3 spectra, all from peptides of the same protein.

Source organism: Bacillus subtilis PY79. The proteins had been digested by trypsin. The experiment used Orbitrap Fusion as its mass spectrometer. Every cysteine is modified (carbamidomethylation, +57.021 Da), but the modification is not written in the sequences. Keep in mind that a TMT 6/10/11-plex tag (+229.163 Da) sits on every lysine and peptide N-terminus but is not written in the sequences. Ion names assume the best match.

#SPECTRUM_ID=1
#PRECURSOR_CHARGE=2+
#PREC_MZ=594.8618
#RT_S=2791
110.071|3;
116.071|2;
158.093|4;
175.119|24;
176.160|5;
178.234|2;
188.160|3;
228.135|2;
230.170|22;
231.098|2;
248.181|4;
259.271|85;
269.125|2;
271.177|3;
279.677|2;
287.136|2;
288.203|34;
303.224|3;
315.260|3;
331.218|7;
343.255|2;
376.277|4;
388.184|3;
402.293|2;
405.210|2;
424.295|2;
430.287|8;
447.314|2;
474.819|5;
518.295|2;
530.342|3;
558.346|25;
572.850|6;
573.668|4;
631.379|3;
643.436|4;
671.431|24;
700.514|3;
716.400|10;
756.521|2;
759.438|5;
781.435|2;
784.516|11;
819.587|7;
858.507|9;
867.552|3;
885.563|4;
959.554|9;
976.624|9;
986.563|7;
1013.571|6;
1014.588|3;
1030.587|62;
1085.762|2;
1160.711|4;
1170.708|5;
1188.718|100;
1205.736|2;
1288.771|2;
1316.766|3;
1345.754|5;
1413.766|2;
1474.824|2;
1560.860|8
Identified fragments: {"158.093": "y1-NH3", "175.119": "y1", "230.170": "cleaved tag", "287.136": "y2-NH3", "303.224": "a1", "331.218": "b1", "388.184": "y3-NH3", "402.293": "a2", "405.210": "y3", "430.287": "b2", "518.295": "y4", "558.346": "b3", "631.379": "y5", "643.436": "a4", "671.431": "b4", "756.521": "a5", "759.438": "y6", "784.516": "b5", "858.507": "y7", "867.552": "b6-H2O", "885.563": "b6", "1188.718": "parent"}
Sequence: TVQLLTER
How sure: 99%

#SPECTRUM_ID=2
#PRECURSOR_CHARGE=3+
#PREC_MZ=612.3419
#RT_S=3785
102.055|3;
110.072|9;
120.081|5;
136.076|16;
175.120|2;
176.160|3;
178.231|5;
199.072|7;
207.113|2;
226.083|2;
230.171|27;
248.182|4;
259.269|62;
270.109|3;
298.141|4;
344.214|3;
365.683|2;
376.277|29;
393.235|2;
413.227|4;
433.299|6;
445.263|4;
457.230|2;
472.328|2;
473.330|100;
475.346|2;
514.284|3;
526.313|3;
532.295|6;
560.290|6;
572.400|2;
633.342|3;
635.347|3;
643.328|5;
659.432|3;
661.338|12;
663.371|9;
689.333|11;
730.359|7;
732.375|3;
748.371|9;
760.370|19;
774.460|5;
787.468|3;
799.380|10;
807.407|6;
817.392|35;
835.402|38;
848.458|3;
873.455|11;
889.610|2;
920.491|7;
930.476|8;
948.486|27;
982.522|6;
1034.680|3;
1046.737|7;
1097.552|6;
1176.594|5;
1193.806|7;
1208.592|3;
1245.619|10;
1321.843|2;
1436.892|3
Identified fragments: {"102.055": "immonium E", "230.171": "cleaved tag", "344.214": "b1", "376.277": "y1", "445.263": "b2", "473.330": "y2", "514.284": "b3-H2O", "532.295": "b3", "572.400": "y3", "633.342": "a4", "643.328": "b4-H2O", "659.432": "y4", "661.338": "b4", "730.359": "b5-H2O", "748.371": "b5", "774.460": "y5", "807.407": "a6", "817.392": "b6-H2O", "835.402": "b6", "920.491": "a7", "930.476": "b7-H2O", "948.486": "b7", "1176.594": "b9", "1245.619": "b10-H2O"}
Sequence: NTSESSLLDSVPK
How sure: 99%

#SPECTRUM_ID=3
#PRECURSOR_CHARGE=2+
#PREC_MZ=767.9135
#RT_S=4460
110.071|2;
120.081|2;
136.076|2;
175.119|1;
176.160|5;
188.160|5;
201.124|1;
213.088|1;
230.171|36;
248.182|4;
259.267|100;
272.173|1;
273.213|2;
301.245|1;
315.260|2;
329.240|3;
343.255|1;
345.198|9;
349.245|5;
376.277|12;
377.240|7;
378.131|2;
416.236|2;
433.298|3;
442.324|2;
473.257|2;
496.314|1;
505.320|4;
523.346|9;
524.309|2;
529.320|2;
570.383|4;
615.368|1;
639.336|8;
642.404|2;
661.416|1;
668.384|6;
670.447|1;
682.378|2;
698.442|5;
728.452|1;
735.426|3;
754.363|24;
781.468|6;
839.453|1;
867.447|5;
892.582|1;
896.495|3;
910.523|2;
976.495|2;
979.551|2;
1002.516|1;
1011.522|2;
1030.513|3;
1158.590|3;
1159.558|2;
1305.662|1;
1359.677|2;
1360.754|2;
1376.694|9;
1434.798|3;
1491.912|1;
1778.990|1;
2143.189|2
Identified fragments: {"120.081": "immonium F", "136.076": "immonium Y", "230.171": "cleaved tag", "349.245": "a1", "376.277": "y1", "377.240": "b1", "378.131": "internal FDD", "496.314": "a2", "505.320": "y2", "524.309": "b2", "639.336": "b3", "668.384": "y3", "754.363": "b4", "781.468": "y4", "839.453": "a5", "867.447": "b5", "896.495": "y5", "1002.516": "a6", "1011.522": "y6", "1030.513": "b6", "1158.590": "y7", "1159.558": "b7"}
Sequence: FFDDIYEK
How sure: 99%

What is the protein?
Uncharacterized protein YabN (yabN, P37556).

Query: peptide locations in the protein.
FFDDIYEK (54-61), TVQLLTER (99-106), NTSESSLLDSVPK (352-364).

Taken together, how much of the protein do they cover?
They cover 6% of the protein, 29 of its 489 residues.